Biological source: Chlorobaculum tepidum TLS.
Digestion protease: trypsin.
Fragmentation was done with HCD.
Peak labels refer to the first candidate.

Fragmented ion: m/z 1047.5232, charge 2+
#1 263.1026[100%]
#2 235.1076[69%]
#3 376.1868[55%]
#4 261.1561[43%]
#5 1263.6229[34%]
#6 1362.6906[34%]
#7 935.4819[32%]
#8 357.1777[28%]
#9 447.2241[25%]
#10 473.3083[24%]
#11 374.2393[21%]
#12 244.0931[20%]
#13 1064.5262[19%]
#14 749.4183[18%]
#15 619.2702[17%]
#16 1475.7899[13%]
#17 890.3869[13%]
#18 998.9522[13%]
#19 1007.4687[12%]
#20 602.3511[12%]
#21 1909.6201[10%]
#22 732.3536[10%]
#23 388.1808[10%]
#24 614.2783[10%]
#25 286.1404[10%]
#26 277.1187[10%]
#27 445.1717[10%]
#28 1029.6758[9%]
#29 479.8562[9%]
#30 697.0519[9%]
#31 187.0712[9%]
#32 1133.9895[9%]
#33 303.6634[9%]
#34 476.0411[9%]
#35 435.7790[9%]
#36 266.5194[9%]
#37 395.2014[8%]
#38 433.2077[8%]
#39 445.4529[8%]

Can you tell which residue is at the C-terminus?
K = lysine.

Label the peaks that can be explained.
y2 = 261.16, y3 = 374.24, y4 = 473.31, y5 = 602.35, y6 = 749.42, y8 = 935.48, y9 = 1064.53, y11 = 1263.62, y12 = 1362.69, b2 = 263.10, b3 = 376.19, b4 = 447.22, b6 = 619.27, b7 = 732.35, a2 = 235.11, int EG = 187.07, int AGD = 244.09, int EF = 277.12, int GDI = 286.14, int LAGD = 357.18

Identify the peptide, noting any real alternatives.
DFLAGDIVAQEGEFEVLNK
Probability correct: 99%

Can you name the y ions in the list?
y2, y3, y4, y5, y6, y8, y9, y11 and y12.